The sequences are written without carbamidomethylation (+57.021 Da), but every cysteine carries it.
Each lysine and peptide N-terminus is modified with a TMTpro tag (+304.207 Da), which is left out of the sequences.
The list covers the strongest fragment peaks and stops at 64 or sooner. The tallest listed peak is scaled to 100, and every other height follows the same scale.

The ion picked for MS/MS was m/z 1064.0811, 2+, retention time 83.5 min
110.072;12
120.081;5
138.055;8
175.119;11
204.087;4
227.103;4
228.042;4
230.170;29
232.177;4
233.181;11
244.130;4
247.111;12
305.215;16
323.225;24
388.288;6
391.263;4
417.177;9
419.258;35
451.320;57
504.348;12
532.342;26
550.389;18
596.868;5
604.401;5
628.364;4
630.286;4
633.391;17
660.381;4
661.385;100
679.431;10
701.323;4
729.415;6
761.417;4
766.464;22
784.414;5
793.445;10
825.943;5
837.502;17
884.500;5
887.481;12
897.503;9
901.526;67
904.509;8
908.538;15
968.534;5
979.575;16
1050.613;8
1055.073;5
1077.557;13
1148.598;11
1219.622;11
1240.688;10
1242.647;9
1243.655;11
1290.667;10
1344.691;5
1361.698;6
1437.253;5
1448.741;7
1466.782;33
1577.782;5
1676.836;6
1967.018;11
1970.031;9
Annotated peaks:
451.320 → y1
550.389 → y2
679.431 → y3
766.464 → y4
837.502 → y5
908.538 → y6
979.575 → y7
1050.613 → y8
1240.688 → y9
1466.782 → y11
419.258 → b1
532.342 → b2
661.385 → b3
887.481 → b5
1077.557 → b6
1148.598 → b7
1219.622 → b8
1290.667 → b9
1361.698 → b10
1448.741 → b11
1577.782 → b12
1676.836 → b13
391.263 → a1
504.348 → a2
633.391 → a3
1055.073 → prec-H2O++
227.103 → int(EP)
417.177 → int(PEW[Trp->Kynurenin])
630.286 → int(PEW[Trp->Kynurenin]AAA)
305.215 → whole tag
Top hit: NLEPEW[Trp->Kynurenin]AAAASEVK
Match confidence: fairly confident
PTMs: oxidation to kynurenine on W6; Elemental formula: C82[13C]14H153N19[15N]4O30; Monoisotopic mass: 2126.1505 Da; Matched intensity: 61%; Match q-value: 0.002; Observed mass: 2126.148 Da

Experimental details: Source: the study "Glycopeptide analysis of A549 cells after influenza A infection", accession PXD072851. Sample conditions: organism: Homo sapiens; influenza A virus; strain: A549; material: cells; fraction: F14. enzyme=trypsin. Precursor fragmentation: HCD.